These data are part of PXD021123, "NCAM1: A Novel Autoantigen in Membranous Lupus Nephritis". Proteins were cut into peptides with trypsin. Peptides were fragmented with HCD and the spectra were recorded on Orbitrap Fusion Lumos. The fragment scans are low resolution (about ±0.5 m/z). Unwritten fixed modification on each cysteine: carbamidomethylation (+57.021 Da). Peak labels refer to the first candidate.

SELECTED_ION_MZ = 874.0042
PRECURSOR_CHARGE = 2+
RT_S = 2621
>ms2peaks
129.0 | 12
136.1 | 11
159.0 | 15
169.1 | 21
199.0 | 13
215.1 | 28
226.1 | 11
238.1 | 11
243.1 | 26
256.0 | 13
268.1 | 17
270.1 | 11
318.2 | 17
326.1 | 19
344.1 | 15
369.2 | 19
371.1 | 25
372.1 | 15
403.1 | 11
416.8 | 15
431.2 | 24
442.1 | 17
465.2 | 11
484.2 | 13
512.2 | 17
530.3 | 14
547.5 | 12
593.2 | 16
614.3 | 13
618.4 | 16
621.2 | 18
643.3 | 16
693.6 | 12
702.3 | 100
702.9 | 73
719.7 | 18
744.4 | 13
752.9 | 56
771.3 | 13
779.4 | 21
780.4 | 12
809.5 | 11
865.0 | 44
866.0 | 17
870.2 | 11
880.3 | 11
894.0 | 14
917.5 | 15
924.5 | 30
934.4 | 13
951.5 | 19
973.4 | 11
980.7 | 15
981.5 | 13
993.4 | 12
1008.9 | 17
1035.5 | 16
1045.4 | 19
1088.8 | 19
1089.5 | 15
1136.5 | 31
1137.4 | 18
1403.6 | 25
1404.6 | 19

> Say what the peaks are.
y3 +NGK (318.2); y4 +I (431.2); y5 +V (530.3); y6 +L (643.3); y8 +YK (934.4); y9 +T (1035.5); y10 +T (1136.5); y11(2+) +V (618.4); y13(2+) +PA (702.3); y14(2+) +T (752.9); y15(2+) +L (809.5); b2 +EL (243.1); b3 +T (344.1); b5 +PA (512.2); y1-H2O (129.0); y8-NH3 (917.5); b3-H2O (326.1); b6-H2O (593.2); a2 (215.1); a5 (484.2); parent-H2O(2+) (865.0); immonium Y (136.1); y10+i (1137.4)

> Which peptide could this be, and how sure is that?
#1 ELTPAVTTYKLVINGK - 0.99

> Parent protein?
Immunoglobulin G-binding protein G (spg, P06654, Streptococcus sp.), residues 291 to 306.

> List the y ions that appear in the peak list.
y3, y4, y5, y6, y8, y9, y10, y11, y13, y14 and y15.

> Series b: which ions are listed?
b2, b3 and b5.